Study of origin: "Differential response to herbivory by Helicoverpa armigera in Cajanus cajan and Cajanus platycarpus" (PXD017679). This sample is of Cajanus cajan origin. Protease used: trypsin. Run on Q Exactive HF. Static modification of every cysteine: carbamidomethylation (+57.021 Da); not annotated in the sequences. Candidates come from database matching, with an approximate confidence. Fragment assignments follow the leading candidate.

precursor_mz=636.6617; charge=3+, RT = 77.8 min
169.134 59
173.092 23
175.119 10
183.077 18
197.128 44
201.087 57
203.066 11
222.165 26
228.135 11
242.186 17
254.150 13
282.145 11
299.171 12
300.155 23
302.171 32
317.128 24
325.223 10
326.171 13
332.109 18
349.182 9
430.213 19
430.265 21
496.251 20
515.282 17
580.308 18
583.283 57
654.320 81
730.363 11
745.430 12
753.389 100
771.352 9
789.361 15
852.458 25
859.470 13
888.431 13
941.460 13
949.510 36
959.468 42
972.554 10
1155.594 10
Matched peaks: y_1 = 175.12, y_3 = 349.18, y_4 = 496.25, y_5 = 583.28, y_6 = 654.32, y_7 = 753.39, y_8 = 852.46, y_9 = 949.51, b_2 = 203.07, b_3 = 332.11, b_7 = 789.36, b_8 = 888.43, b_9 = 959.47, b_11 = 1155.59, b_7-18 = 771.35, b_9-18 = 941.46, int. PV-28 = 169.13, int. PV = 197.13, int. IK = 242.19
Suggested sequence: SDEIKDTVAPVVASFSSR, 99%
Modifications: none
Elemental formula: C82H134N22O30
Monoisotopic mass: 1906.9636 Da
Precursor error: -0.2 ppm
Intensity explained: 60%
Cleavages seen: 12 of 17
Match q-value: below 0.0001
Species: Cajanus cajan
Measured neutral mass: 1906.963 Da
Residues the ladder does not order: S1-D2, I4-T7